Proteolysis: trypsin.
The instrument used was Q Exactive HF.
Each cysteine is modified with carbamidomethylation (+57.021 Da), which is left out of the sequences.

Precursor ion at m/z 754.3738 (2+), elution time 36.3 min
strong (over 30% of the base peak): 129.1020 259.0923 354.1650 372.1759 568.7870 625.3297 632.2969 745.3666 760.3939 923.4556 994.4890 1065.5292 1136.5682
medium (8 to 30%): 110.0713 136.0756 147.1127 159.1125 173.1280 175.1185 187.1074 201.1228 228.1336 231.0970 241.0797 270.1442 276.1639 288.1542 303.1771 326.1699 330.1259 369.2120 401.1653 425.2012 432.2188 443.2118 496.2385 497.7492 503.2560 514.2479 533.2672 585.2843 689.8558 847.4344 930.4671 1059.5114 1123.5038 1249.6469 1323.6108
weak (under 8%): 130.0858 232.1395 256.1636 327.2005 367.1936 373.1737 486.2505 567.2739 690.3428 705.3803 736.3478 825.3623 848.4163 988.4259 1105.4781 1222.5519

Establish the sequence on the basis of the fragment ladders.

The precursor at m/z 754.3738 with charge 2+ has a neutral mass of 1506.733 Da.

y series (read from the C-terminus; start 19.018, water plus a proton):
y1 175.1185: +156.1007 = R
y2 232.1395: +57.0210 = G
y3 303.1771: +71.0376 = A
y4 432.2188: +129.0417 = E
y5 503.2560: +71.0372 = A
y6 632.2969: +129.0409 = E
y7 760.3939: +128.0970 = K
y8 923.4556: +163.0617 = Y
y9 994.4890: +71.0334 = A
y10 1065.5292: +71.0402 = A
y11 1136.5682: +71.0390 = A
y12 1249.6469: +113.0787 = L/I
Subtracting the last y ion from MH+: 258.09 = tentatively E + E

b ladder, read from the N-terminal end, beginning with a proton (1.007):
b2 259.0923: +258.0850 = tentatively E + E
b3 372.1759: +113.0836 = L/I
b4 443.2118: +71.0359 = A
b5 514.2479: +71.0361 = A
b6 585.2843: +71.0364 = A

From these steps alone: <gap 258.0850>LAAAYKEAEAGR. I and L are not distinguished.

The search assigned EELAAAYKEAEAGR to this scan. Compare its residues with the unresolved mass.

The gap of 258.0850 is EE, calculated 258.085.
Total: 1506.731 Da calculated, 1506.733 Da from the precursor.

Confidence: 99%
Interpreted peaks:
imm(Y) 136.08
y1 175.12
a2 231.10
y2 232.14
b2-H2O 241.08
internal LAA 256.16
b2 259.09
y3 303.18
internal LAAA 327.20
internal EAE 330.13
b3-H2O 354.17
b3 372.18
internal EAEA 401.17
b4-H2O 425.20
y4 432.22
b4 443.21
b5-H2O 496.24
y9++ 497.75
y5 503.26
b5 514.25
y10++ 533.27
b6-H2O 567.27
y11++ 568.79
b6 585.28
y12++ 625.33
y6 632.30
y13++ 689.86
p-H2O++ 745.37
y7 760.39
y8 923.46
y9 994.49
y10 1065.53
y11 1136.57
y12 1249.65